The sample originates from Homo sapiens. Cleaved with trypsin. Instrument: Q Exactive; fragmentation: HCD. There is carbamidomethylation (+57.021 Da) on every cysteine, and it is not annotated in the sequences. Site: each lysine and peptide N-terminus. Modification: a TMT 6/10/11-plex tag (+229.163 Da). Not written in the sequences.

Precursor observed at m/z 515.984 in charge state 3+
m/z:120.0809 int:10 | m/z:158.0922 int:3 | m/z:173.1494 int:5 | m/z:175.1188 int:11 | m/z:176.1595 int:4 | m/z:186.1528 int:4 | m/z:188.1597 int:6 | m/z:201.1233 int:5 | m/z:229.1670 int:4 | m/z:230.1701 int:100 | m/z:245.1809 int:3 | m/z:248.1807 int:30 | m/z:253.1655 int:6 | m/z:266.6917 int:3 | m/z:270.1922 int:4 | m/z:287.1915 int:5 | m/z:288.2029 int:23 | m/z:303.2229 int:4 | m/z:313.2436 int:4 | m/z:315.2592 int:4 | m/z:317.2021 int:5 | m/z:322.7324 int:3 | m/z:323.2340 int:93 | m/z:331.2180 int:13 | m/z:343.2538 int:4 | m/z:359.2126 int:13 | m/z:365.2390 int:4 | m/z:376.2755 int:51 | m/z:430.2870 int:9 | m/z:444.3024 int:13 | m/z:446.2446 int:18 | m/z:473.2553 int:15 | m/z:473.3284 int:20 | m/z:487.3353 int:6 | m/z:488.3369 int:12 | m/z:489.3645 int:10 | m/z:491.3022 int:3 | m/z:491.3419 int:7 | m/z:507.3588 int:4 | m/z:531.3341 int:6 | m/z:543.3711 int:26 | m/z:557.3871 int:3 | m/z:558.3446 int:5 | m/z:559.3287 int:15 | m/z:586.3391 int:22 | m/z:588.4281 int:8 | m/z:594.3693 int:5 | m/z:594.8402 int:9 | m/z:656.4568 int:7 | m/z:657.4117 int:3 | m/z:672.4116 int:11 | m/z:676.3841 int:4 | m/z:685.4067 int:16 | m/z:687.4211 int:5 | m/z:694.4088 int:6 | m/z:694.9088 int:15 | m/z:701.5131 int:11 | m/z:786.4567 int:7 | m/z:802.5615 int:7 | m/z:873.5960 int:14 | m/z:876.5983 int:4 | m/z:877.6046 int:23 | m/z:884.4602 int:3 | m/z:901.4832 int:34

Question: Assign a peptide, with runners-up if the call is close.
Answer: ESILNDIRK
P(correct): 99%

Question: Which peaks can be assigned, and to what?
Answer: 230.1701: cleaved tag, 266.6917: y2++, 323.2340: y3++, 331.2180: a1, 359.2126: b1, 376.2755: y1, 446.2446: b2, 531.3341: a3, 559.3287: b3, 594.3693: y8++, 672.4116: b4, 786.4567: b5, 884.4602: b6-NH3, 901.4832: b6

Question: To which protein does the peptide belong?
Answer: Mitogen-activated protein kinase kinase kinase 5 (MAP3K5, Q99683), residues 274 to 282.

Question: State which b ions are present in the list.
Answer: b1, b2, b3, b4, b5 and b6.

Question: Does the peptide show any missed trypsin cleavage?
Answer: The count is 1, after R8.

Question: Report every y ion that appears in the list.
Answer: y1, y2, y3 and y8.